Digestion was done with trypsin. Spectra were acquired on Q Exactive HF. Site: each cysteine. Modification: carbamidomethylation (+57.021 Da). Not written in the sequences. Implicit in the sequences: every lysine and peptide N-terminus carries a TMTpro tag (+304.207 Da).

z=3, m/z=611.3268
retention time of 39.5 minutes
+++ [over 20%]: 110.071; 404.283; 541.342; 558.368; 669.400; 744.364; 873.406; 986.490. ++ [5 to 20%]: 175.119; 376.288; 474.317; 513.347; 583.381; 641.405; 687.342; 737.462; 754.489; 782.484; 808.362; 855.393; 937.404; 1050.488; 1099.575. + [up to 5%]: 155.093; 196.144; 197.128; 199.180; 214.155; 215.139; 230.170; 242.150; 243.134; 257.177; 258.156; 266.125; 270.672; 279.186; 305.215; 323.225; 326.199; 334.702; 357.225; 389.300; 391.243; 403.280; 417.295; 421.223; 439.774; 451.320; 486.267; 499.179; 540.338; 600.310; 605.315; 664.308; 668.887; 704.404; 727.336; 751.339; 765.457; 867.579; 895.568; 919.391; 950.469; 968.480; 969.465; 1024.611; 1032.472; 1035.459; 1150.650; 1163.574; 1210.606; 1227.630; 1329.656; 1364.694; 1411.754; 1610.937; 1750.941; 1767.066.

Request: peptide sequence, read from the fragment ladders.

The precursor at m/z 611.3268 with charge 3+ has a neutral mass of 1830.959 Da.

y series, C-terminal end first, starting from the mass of water plus a proton (19.018):
y1 175.119: +156.101 = R
y3 421.223: +246.104 = maybe M(+15.99) + V; order not shown
y5 664.308: +243.085 = maybe D + Q, or E + N, or G + W; order not shown
y6 751.339: +87.031 = S
y7 808.362: +57.023 = G
y8 937.404: +129.042 = E
y9 1050.488: +113.084 = L/I
y10 1163.574: +113.086 = L/I
Beyond the last y ion, up to the whole peptide (MH+): 668.39 = unidentified residues

The b ladder begins at 1.007 (a proton) and is read from the N-terminus:
b1 404.283: +403.276 = V with the terminal +304.21
b2 541.342: +137.059 = H
b3 669.400: +128.058 = Q
b4 782.484: +113.084 = L/I
b5 895.568: +113.084 = L/I
b6 1024.611: +129.043 = E
b? 1411.754: +387.143 = unidentified residues
MH+ - H2O - last b ion: 402.20 = unidentified residues

From these steps alone: VHQLLEGS<gap 243.085><gap 246.104>R. L is written for L/I.

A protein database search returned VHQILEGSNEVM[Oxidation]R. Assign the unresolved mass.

The gap of 243.085 is NE, calculated 243.086.
The gap of 246.104 is VM[Oxidation], calculated 246.104.
Peptide mass: 1830.958 Da (calculated).

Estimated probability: 99%
Peak identities: imm H = 110.071 | y1 = 175.119 | int QI-CO = 214.155 | int LE-CO = 215.139 | int QI = 242.150 | int LE = 243.134 | y2-CH4SO = 258.156 | int HQ = 266.125 | tag ion = 305.215 | b3-H2O++ = 326.199 | y3-CH4SO = 357.225 | a1 = 376.288 | b1 = 404.283 | y3 = 421.223 | b5-NH3++ = 439.774 | y4-CH4SO = 486.267 | a2 = 513.347 | b2 = 541.342 | y5-CH4SO = 600.310 | a3 = 641.405 | y5 = 664.308 | b3 = 669.400 | y6-CH4SO = 687.342 | y7-CH4SO = 744.364 | y6 = 751.339 | a4 = 754.489 | b4-NH3 = 765.457 | b4 = 782.484 | y7 = 808.362 | a5 = 867.579 | y8-CH4SO = 873.406 | b5 = 895.568 | y8-H2O = 919.391 | y8 = 937.404 | y9-CH4SO = 986.490 | b6 = 1024.611 | y9-H2O = 1032.472 | y9 = 1050.488 | y10-CH4SO = 1099.575 | b8-H2O = 1150.650 | y10 = 1163.574 | y11-CH4SO = 1227.630 | y12-CH4SO = 1364.694 | b10 = 1411.754